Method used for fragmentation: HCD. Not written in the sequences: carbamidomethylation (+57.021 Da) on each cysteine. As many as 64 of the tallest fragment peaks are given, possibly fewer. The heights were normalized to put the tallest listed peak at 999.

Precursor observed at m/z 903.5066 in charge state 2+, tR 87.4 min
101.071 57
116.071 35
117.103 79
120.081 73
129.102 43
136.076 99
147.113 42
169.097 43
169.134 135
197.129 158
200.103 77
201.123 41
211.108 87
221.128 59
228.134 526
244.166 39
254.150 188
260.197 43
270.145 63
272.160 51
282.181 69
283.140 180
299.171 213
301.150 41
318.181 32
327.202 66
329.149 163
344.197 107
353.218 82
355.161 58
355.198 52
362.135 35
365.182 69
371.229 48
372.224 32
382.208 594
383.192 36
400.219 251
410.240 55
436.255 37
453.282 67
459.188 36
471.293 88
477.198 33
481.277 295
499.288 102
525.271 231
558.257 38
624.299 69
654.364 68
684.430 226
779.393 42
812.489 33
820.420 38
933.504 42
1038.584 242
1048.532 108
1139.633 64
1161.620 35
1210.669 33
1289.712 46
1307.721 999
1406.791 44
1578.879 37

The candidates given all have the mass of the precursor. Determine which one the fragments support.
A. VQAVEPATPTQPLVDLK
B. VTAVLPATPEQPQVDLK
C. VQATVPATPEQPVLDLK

C
Matched b and y ions per candidate: 7 for A, 5 for B and 15 for C.

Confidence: 99%
Assigned peaks: 147.113 is y1, 260.197 is y2, 684.430 is y6, 812.489 is y7, 1038.584 is y9, 1139.633 is y10, 1210.669 is y11, 1307.721 is y12, 654.364 is y12++, 1406.791 is y13, 1578.879 is y15, 228.134 is b2, 299.171 is b3, 400.219 is b4, 499.288 is b5, 129.102 is y1-H2O, 1289.712 is y12-H2O, 211.108 is b2-NH3, 382.208 is b4-H2O, 383.192 is b4-NH3, 481.277 is b5-H2O, 372.224 is a4, 471.293 is a5, 169.097 is int(PA), 169.134 is int(VP-CO), 197.129 is int(VP), 200.103 is int(QA), 201.123 is int(TV), 254.150 is int(ATV-H2O), 270.145 is int(PAT), 272.160 is int(ATV), 283.140 is int(QAT-H2O), 301.150 is int(QAT), 355.161 is int(PEQ), 624.299 is int(PATPEQ), 101.071 is imm Q